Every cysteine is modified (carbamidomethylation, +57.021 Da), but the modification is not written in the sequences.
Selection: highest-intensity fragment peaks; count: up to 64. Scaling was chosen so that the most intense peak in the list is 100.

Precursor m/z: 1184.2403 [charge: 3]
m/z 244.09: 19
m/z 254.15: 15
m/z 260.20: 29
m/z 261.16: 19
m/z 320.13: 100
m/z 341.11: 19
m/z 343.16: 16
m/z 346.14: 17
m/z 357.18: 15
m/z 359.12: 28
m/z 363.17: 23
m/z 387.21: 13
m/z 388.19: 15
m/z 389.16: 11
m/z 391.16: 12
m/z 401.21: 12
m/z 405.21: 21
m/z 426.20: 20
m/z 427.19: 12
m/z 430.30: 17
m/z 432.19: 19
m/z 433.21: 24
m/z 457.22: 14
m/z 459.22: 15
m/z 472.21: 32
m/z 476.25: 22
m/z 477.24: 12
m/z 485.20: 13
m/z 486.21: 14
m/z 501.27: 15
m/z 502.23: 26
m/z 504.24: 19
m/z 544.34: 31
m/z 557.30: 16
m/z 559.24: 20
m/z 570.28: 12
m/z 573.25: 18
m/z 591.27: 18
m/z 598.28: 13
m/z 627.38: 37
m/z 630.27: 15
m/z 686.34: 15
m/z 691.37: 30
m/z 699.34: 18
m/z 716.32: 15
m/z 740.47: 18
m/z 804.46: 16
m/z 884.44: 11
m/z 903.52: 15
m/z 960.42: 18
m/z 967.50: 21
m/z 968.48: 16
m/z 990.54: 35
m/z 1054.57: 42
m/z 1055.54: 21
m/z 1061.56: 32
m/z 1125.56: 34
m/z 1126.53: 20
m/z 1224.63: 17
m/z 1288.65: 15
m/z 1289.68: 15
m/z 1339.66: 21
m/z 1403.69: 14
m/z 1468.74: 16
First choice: GDFLASLENDIKPAFGTNQEDYASYIM[Oxidation]NGIIK
Conf.: 0.90
Other candidates: n/a
Modified residues: oxidation on M27; Mass error: +0.5 ppm; Intensity explained: 36%; Precursor neutral mass: 3549.699 Da; Residues the ladder does not order: G1-F3, L7-E20, Y22-A23, S24-Y25, G29-I30, I31-K32
Peaks accounted for: 260.20 (y2), 320.13 (b3), 343.16 (NDI internal), 430.30 (y4), 433.21 (b4), 504.24 (b5), 544.34 (y5), 573.25 (b6-H2O), 591.27 (b6), 627.38 (y6-CH4SO), 686.34 (b7-H2O), 691.37 (y6), 740.47 (y7-CH4SO), 804.46 (y7), 903.52 (y8-CH4SO), 1054.57 (y9), 1288.65 (y11), 1403.69 (y12)

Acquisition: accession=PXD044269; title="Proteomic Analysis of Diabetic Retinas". Biological source: Mus musculus. Experimental condition: strain: C57BL/6J; material: retina; extract: global proteome (no glycan enrichment). Proteolysis was carried out with trypsin. The spectra were recorded on LTQ Orbitrap Velos.